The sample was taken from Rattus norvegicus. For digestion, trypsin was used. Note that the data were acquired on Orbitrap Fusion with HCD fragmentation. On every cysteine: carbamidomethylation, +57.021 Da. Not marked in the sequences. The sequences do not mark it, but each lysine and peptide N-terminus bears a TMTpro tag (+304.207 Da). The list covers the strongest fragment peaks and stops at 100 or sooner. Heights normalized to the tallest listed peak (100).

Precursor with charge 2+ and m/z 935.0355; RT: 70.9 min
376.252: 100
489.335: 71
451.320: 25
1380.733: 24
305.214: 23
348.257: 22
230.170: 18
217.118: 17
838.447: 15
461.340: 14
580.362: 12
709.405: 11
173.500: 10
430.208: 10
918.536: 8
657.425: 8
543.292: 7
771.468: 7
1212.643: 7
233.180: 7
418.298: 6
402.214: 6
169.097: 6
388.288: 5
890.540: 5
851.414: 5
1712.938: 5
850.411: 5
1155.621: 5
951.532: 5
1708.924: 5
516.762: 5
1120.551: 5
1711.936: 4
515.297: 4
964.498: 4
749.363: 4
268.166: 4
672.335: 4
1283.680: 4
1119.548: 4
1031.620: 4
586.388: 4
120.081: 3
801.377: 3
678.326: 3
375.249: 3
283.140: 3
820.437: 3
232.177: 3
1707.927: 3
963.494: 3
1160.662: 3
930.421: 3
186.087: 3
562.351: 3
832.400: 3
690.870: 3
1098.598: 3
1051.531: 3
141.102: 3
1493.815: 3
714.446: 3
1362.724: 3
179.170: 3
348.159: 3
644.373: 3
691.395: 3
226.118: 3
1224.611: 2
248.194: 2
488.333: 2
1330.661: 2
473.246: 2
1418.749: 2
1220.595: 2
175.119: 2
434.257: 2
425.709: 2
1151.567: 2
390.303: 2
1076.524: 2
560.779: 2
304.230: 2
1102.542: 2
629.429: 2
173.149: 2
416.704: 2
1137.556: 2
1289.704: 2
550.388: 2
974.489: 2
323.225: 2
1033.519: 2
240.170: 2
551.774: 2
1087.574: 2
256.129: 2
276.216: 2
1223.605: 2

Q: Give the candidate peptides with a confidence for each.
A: ALPAGGFIEEEK
Confidence: 99%

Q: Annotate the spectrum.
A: {"y1+": 451.320, "y2+": 580.362, "y3+": 709.405, "y4+": 838.447, "y5+": 951.532, "y6+": 1098.598, "y7+": 1155.621, "y8+": 1212.643, "y9+": 1283.680, "y10+": 1380.733, "y10++": 690.870, "y11+": 1493.815, "b1+": 376.252, "b2+": 489.335, "b3+": 586.388, "b4+": 657.425, "b5+": 714.446, "b6+": 771.468, "b7+": 918.536, "b8+": 1031.620, "b9+": 1160.662, "b10+": 1289.704, "b11+": 1418.749, "y2-H2O+": 562.351, "y3-H2O+": 691.395, "y4-H2O+": 820.437, "y10-H2O+": 1362.724, "a1+": 348.257, "a2+": 461.340, "a4+": 629.429, "a7+": 890.540, "int PA-CO": 141.102, "int PA": 169.097, "int AGG": 186.087, "int PAG": 226.118, "int PAGG": 283.140, "int PAGGF": 430.208, "int PAGGFI": 543.292, "imm F": 120.081, "tag ion": 305.214}

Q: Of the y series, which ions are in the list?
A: y1, y2, y3, y4, y5, y6, y7, y8, y9, y10 and y11.

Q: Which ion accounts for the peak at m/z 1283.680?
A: The identity of the m/z 1283.680 peak is y9+: the last 9 residues (AGGFIEEEK), charge 1+.